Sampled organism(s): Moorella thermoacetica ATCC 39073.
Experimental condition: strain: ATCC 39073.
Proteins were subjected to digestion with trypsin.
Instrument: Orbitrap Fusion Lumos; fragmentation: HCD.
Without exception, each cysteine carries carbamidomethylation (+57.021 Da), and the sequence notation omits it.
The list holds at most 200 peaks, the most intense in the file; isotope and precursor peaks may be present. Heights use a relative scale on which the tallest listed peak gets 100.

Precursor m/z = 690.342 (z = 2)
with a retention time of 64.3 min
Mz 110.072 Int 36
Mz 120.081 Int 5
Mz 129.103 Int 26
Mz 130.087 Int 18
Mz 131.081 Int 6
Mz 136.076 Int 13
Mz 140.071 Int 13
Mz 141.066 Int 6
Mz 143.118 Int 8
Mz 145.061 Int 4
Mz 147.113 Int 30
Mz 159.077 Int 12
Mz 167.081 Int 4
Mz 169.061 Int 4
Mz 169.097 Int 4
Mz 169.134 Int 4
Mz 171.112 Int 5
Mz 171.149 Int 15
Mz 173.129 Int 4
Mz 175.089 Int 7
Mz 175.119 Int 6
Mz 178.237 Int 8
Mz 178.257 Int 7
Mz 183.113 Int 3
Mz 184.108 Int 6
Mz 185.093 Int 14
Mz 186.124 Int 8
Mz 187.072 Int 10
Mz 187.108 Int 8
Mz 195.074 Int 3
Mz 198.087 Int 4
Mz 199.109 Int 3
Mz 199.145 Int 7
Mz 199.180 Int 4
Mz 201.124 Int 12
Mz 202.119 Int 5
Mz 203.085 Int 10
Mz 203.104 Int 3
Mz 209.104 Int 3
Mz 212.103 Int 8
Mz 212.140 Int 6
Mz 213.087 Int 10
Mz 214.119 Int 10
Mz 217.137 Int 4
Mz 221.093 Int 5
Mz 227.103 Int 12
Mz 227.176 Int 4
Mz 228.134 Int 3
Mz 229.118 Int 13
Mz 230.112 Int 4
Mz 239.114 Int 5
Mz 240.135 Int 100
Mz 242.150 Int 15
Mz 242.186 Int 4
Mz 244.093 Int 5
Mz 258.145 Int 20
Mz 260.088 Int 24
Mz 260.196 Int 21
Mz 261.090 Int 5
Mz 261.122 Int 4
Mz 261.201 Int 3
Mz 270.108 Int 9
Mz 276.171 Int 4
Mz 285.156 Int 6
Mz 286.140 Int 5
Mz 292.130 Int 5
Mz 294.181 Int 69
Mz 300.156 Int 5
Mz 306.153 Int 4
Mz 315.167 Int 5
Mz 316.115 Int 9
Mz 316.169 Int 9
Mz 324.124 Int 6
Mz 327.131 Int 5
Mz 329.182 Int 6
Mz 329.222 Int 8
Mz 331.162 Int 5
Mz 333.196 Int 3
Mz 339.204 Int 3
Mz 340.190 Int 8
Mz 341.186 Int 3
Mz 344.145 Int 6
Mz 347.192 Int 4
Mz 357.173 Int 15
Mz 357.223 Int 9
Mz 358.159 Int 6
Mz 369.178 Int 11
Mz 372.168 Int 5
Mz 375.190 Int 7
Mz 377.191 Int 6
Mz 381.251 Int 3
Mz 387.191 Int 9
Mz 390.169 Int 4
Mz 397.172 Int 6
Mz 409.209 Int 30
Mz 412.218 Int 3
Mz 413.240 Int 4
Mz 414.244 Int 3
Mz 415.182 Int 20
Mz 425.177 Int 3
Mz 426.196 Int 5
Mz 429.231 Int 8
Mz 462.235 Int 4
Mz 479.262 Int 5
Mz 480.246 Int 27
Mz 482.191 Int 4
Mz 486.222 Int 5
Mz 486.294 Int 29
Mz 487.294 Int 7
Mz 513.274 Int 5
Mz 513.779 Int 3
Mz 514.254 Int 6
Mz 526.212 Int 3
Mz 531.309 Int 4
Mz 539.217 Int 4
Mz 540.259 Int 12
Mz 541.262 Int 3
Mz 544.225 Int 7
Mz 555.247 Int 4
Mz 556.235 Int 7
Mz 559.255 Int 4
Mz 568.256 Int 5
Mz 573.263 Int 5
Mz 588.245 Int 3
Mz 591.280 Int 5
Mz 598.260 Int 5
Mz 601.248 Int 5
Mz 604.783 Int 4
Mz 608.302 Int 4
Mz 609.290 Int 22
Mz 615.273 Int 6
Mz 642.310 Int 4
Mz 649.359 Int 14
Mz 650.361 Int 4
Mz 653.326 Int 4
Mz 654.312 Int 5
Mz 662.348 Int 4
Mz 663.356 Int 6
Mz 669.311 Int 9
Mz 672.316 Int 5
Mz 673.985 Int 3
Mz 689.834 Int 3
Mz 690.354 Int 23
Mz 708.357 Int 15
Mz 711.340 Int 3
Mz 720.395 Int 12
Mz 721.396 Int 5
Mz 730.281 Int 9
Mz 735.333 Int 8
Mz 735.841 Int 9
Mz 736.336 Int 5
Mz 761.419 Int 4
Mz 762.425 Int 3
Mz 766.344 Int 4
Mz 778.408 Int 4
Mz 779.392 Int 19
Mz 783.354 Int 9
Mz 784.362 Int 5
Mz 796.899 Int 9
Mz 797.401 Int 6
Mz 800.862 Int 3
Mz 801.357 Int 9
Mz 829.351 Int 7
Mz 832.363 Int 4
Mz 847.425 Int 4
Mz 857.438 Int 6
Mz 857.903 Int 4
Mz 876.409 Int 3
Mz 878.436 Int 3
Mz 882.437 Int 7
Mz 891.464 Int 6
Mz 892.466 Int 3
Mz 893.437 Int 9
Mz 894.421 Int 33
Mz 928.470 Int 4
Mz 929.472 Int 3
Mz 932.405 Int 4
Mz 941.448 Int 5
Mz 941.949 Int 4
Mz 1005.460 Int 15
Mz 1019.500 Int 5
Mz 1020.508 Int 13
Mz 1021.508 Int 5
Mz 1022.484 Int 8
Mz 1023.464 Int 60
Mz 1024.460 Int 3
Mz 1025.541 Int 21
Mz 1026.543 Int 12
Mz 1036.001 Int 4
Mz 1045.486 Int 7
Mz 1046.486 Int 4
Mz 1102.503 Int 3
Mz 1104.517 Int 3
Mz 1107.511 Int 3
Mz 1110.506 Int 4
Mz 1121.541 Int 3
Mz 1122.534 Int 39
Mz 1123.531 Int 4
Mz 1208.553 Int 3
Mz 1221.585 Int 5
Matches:
* GTVVEDAVEAN[Deamidated]FK (prob. 99%)
Share of listed intensity explained: 41%; Measured neutral mass: 1378.669 Da
Fragment ions: 120.08 = Imm-F, 129.10 = y1-H2O, 130.09 = y1-NH3, 131.08 = a2, 141.07 = b2-H2O, 143.12 = AV-CO internal, 147.11 = y1, 159.08 = b2, 171.11 = AV internal, 171.15 = VV-CO internal, 173.13 = TV-CO internal, 183.11 = TV-H2O internal, 187.07 = DA internal, 199.15 = VV internal, 201.12 = TV internal, 229.12 = VE internal, 240.14 = b3-H2O, 258.15 = b3, 276.17 = y2-H2O, 286.14 = DAV internal, 294.18 = y2, 300.16 = AVE internal, 316.12 = EDA internal, 339.20 = b4-H2O, 344.15 = VED internal, 409.21 = y3, 415.18 = VEDA internal, 429.23 = TVVE internal, 462.24 = y4-H2O, 480.25 = y4, 591.28 = y5-H2O, 609.29 = y5, 654.31 = b7-H2O, 672.32 = b7, 708.36 = y6, 779.39 = y7, 876.41 = y8-H2O, 894.42 = y8, 1005.46 = y9-H2O, 1023.46 = y9, 1024.46 = y9 M+1, 1104.52 = y10-H2O, 1122.53 = y10, 1123.53 = y10 M+1